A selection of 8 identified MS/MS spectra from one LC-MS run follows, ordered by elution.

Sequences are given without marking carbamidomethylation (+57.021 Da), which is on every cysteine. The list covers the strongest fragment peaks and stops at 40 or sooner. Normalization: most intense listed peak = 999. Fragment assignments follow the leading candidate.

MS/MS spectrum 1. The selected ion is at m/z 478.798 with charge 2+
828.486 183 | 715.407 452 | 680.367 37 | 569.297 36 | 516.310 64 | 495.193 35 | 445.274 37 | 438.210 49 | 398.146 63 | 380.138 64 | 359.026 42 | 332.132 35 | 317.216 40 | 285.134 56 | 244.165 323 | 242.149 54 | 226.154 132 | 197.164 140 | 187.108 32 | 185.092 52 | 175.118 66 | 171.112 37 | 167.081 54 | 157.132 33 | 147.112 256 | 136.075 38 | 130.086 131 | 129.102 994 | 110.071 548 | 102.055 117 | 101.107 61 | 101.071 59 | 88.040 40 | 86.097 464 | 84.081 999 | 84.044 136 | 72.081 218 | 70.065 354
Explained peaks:
| m/z | ion |
|---|---|
| 84.081 | imm. K-NH3 |
| 129.102 | y1-H2O |
| 86.097 | imm. L/I |
| 715.407 | y7 |
| 147.112 | y1 |
| 828.486 | y8 |
| 84.044 | imm. Q-NH3 |
| 130.086 | y1-NH3 |
| 516.310 | y5 |
| 101.107 | a1 |
| 101.071 | imm. Q |
| 317.216 | y3 |
| 445.274 | y4 |
| 680.367 | b7-NH3 |
First choice: KIAQAQGLK
How sure: secure
Other contenders: n/a
Molecular formula: C42H77N13O12 | Monoisotopic mass: 955.5815 Da | Cleavages seen: 6 of 8

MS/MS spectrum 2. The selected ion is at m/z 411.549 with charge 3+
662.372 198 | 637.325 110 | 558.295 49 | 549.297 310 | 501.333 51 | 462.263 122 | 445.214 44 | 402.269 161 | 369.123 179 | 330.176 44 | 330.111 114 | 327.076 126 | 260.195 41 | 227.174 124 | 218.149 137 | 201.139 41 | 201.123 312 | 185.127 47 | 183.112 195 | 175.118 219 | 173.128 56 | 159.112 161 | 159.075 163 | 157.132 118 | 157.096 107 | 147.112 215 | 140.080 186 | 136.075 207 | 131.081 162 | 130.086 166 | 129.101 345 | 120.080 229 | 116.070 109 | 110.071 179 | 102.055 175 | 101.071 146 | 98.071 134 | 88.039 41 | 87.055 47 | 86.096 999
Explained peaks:
| m/z | ion |
|---|---|
| 86.096 | imm. L/I |
| 129.101 | y1-H2O |
| 201.123 | y2-NH3 |
| 147.112 | y1 |
| 102.055 | imm. E |
| 130.086 | y1-NH3 |
| 402.269 | y4 |
| 101.071 | a1 |
| 218.149 | y2 |
| 330.111 | b3-NH3 |
| 501.333 | y5 |
First choice: QAM[Oxidation]GEQAVALAK
How sure: probable
Other contenders: n/a
Molecular formula: C51H89N15O18S | Monoisotopic mass: 1231.6231 Da | Cleavages seen: 4 of 11

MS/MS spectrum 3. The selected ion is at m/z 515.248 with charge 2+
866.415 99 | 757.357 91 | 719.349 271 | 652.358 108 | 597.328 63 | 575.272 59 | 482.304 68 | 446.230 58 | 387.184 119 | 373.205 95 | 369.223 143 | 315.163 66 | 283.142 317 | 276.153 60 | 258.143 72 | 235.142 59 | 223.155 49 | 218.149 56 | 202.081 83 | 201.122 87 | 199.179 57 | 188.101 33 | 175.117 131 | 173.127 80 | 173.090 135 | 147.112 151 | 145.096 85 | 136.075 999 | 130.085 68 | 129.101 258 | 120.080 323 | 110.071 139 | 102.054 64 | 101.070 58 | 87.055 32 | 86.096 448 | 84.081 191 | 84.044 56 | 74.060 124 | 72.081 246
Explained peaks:
| m/z | ion |
|---|---|
| 136.075 | imm. Y |
| 86.096 | imm. L/I |
| 120.080 | imm. F |
| 283.142 | a2 |
| 719.349 | y6 |
| 129.101 | y1-H2O |
| 84.081 | imm. K-NH3 |
| 147.112 | y1 |
| 387.184 | y3-H2O |
| 866.415 | y7 |
| 202.081 | int SN |
| 258.143 | y2-H2O |
| 130.085 | y1-NH3 |
| 102.054 | imm. E |
| 276.153 | y2 |
| 84.044 | imm. E-H2O |
| 87.055 | imm. N |
First choice: YFSNIEEK
How sure: secure
Other contenders: n/a
Molecular formula: C47H68N10O16 | Monoisotopic mass: 1028.4815 Da | Cleavages seen: 4 of 7

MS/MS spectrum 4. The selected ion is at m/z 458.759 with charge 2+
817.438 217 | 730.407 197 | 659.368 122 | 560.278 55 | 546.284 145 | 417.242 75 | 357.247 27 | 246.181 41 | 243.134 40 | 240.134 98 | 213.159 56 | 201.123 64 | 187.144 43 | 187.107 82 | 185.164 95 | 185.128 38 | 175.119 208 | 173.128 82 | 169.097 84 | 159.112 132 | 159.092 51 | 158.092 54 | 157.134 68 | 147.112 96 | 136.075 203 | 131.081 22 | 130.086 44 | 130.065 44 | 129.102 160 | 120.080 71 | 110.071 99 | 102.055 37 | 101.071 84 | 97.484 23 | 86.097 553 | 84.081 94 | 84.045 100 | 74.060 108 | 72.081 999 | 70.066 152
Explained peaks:
| m/z | ion |
|---|---|
| 72.081 | imm. V |
| 86.097 | imm. L/I |
| 817.438 | y7 |
| 175.119 | y1 |
| 730.407 | y6 |
| 546.284 | y4 |
| 159.112 | a2 |
| 659.368 | y5 |
| 84.045 | imm. E-H2O |
| 240.134 | b3-H2O |
| 169.097 | b2-H2O |
| 187.107 | b2 |
| 417.242 | y3 |
| 157.134 | int AL-CO |
| 158.092 | y1-NH3 |
| 243.134 | int LE |
| 185.128 | int AL |
| 102.055 | imm. E |
First choice: VSALEIER
How sure: secure
Other contenders: n/a
Molecular formula: C39H69N11O14 | Monoisotopic mass: 915.5025 Da | Cleavages seen: 6 of 7

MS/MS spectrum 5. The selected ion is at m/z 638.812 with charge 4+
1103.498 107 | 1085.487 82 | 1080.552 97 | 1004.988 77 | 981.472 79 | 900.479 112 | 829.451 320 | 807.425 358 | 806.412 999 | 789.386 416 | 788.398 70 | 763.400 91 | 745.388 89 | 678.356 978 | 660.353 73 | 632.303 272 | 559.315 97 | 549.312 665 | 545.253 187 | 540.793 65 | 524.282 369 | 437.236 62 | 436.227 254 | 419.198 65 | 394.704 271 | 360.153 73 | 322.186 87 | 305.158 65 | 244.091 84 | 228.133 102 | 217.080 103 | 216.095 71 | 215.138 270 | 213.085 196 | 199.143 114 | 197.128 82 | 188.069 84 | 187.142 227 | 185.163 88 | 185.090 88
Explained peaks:
| m/z | ion |
|---|---|
| 806.412 | y6 |
| 678.356 | y5 |
| 549.312 | y4 |
| 789.386 | y6-NH3 |
| 394.704 | y6-H2O++ |
| 215.138 | b2 |
| 436.227 | y3 |
| 187.142 | a2 |
| 213.085 | int PD |
| 545.253 | b5 |
| 217.080 | int SE |
| 228.133 | int VQ |
| 185.090 | int PS |
| 322.186 | y2 |
| 244.091 | int EN |
| 197.128 | b2-H2O |
| 216.095 | int EN-CO |
| 788.398 | y6-H2O |
| 305.158 | y2-NH3 |
| 419.198 | y3-NH3 |
First choice: ITSENPDEGFKPSSGTVQELNFR
How sure: probable
Other contenders: n/a
Molecular formula: C110H170N30O40 | Monoisotopic mass: 2551.2191 Da | Cleavages seen: 7 of 22

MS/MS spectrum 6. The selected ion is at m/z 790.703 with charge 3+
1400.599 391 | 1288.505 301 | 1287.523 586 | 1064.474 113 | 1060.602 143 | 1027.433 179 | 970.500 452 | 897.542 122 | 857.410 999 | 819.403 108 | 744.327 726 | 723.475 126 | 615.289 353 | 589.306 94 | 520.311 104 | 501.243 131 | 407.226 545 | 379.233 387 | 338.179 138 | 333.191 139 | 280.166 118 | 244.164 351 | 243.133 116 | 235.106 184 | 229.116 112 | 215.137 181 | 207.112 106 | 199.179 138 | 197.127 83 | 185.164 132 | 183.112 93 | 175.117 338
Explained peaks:
| m/z | ion |
|---|---|
| 857.410 | y6 |
| 744.327 | y5 |
| 1287.523 | b12 |
| 970.500 | y7 |
| 1400.599 | b13 |
| 615.289 | y4 |
| 175.117 | y1 |
| 215.137 | int EL-CO |
| 1027.433 | b10 |
| 338.179 | y2 |
| 501.243 | y3 |
| 243.133 | int EL |
| 229.116 | int ID |
First choice: SSTGIDHAEEMELLLENYYR
How sure: probable
Other contenders: n/a
Molecular formula: C102H156N26O37S | Monoisotopic mass: 2369.0845 Da | Cleavages seen: 9 of 19

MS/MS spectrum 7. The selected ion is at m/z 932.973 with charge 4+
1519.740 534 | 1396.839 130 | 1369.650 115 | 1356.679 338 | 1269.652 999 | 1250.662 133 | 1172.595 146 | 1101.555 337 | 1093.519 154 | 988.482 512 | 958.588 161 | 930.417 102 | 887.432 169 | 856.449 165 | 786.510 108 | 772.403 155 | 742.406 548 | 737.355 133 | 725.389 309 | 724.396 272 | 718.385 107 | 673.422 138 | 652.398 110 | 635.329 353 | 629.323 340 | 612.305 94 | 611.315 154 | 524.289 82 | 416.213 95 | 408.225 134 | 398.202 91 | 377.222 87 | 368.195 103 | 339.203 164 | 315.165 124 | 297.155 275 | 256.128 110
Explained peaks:
| m/z | ion |
|---|---|
| 1269.652 | y11 |
| 742.406 | b8 |
| 1519.740 | y13 |
| 988.482 | y8 |
| 635.329 | y11++ |
| 629.323 | b7 |
| 1356.679 | y12 |
| 1101.555 | y9 |
| 725.389 | b8-NH3 |
| 297.155 | b3-H2O |
| 724.396 | b8-H2O |
| 887.432 | y7 |
| 339.203 | int IPQ |
| 772.403 | y6 |
| 611.315 | b7-H2O |
| 1172.595 | y10 |
| 315.165 | b3 |
| 256.128 | int SPA |
| 652.398 | int PQISLI |
| 368.195 | b4-H2O |
| 612.305 | b7-NH3 |
| 377.222 | y3 |
| 524.289 | y4 |
First choice: NVTASGVIPQISLIM[Oxidation]GPCAGGAVYSPALTDFTFMVK
How sure: probable
Other contenders: n/a
Molecular formula: C167H266N40O50S3 | Monoisotopic mass: 3727.8664 Da | Cleavages seen: 13 of 35

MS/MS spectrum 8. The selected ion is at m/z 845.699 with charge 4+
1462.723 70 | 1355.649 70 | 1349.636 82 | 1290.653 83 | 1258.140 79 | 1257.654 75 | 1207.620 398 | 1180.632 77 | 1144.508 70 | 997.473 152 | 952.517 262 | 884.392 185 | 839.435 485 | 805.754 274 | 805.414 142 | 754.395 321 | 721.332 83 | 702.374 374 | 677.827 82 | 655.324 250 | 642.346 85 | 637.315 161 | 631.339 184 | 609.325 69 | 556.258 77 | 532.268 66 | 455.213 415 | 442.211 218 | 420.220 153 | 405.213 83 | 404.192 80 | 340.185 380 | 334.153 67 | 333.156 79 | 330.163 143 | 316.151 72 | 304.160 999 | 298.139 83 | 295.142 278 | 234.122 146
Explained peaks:
| m/z | ion |
|---|---|
| 304.160 | y2 |
| 839.435 | y7 |
| 455.213 | int PELD |
| 1207.620 | y21++ |
| 340.185 | int PEL |
| 702.374 | y6 |
| 805.754 | y21+++ isotope |
| 952.517 | y8 |
| 655.324 | int PELDTV |
| 631.339 | y5 |
| 420.220 | y7++ |
| 330.163 | int LDT |
| 805.414 | y21+++ |
| 642.346 | int PLESSK |
| 298.139 | int DTV-H2O |
| 556.258 | int PELDT |
| 1180.632 | y10 |
| 316.151 | int DTV |
| 532.268 | y4 |
First choice: LVPELDTVVPLESSKAYNMLDIIHAVIDER
How sure: probable
Other contenders: n/a
Molecular formula: C151H247N37O48S | Monoisotopic mass: 3378.7745 Da | Cleavages seen: 8 of 29

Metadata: The sample comes from Mus musculus. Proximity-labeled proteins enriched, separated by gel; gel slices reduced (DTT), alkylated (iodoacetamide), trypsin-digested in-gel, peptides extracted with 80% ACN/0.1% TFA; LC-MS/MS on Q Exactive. Digestion: trypsin. For these measurements the instrument was Q Exactive and fragmentation was done by HCD.